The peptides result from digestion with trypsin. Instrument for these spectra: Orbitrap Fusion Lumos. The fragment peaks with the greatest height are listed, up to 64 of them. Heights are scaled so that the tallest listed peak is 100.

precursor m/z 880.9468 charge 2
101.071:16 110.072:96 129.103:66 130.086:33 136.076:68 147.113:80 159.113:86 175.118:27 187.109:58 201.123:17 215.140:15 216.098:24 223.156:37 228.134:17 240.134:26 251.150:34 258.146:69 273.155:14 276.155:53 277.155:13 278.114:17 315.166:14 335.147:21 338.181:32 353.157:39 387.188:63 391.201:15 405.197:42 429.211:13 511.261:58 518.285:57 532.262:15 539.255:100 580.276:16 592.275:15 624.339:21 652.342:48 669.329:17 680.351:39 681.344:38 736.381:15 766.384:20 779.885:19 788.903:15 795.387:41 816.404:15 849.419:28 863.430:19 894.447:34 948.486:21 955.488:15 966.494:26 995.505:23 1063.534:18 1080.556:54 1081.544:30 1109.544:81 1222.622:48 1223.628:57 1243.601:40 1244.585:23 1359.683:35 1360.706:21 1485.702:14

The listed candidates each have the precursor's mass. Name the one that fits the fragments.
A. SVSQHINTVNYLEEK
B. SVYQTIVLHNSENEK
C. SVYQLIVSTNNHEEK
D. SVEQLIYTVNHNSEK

A, i.e. SVSQHINTVNYLEEK.

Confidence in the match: 0.99
Annotated peaks:
m/z 101.071: Imm-Q
m/z 110.072: Imm-H
m/z 129.103: y1-H2O
m/z 130.086: y1-NH3
m/z 136.076: Imm-Y
m/z 147.113: y1
m/z 159.113: a2
m/z 187.109: b2
m/z 201.123: TV internal
m/z 216.098: SQ internal
m/z 223.156: HI-CO internal
m/z 228.134: IN internal
m/z 251.150: HI internal
m/z 258.146: y2-H2O
m/z 276.155: y2
m/z 277.155: YL internal
m/z 278.114: NY internal
m/z 315.166: VSQ internal
m/z 335.147: SQH-H2O internal
m/z 353.157: SQH internal
m/z 387.188: y3-H2O
m/z 405.197: y3
m/z 429.211: NTVN internal
m/z 511.261: a5
m/z 518.285: y4
m/z 532.262: b10-NH3^2+
m/z 539.255: b5
m/z 652.342: b6
m/z 680.351: y11^2+
m/z 681.344: y5
m/z 766.384: b7
m/z 795.387: y6
m/z 849.419: b8-H2O
m/z 894.447: y7
m/z 948.486: b9-H2O
m/z 966.494: b9
m/z 995.505: y8
m/z 1063.534: b10-NH3
m/z 1080.556: b10
m/z 1109.544: y9
m/z 1222.622: y10
m/z 1223.628: y10 13C
m/z 1243.601: b11
m/z 1359.683: y11